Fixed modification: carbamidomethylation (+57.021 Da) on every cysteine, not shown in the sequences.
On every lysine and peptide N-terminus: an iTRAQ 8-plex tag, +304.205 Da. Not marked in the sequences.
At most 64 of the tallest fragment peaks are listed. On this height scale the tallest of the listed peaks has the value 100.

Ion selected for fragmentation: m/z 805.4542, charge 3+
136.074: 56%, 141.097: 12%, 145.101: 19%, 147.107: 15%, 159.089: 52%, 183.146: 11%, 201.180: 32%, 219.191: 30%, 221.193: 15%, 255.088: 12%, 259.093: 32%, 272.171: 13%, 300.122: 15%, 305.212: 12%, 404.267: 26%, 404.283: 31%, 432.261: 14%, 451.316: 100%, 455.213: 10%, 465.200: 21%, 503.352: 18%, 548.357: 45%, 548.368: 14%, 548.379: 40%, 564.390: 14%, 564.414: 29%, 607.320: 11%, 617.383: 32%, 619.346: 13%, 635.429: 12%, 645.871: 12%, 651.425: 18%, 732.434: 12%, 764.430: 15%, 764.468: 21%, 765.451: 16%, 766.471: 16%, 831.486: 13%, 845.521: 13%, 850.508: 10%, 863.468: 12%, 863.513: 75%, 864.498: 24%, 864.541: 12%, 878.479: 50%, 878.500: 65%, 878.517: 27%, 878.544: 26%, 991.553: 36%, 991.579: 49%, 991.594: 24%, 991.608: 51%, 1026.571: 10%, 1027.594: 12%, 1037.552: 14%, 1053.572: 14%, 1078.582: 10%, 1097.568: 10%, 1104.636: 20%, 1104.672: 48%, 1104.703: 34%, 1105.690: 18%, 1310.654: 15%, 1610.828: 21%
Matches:
1. VVNFNIIWSSSPDSLK (prob. 0.99)
Theoretical neutral mass: 2413.3467 Da
Error: -2.4 ppm
Intensity explained: 32%
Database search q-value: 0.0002
Peaks accounted for: 300.122 -> int SPD, 305.212 -> cleaved tag, 404.283 -> b1+, 432.261 -> y5++, 451.316 -> y1+, 503.352 -> b2+, 617.383 -> b3+, 651.425 -> y3+, 764.468 -> b4+, 766.471 -> y4+, 850.508 -> a5+, 863.513 -> y5+, 878.500 -> b5+, 991.594 -> b6+, 1104.672 -> b7+

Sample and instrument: The biological material was derived from Arachis hypogaea. Sample details: run type: fraction series; material: shell; extract: high-pH reversed-phase peptide fraction; itraq channels: mixed treatment conditions. Digestion of the proteins employed trypsin. For these measurements the instrument was TripleTOF 5600.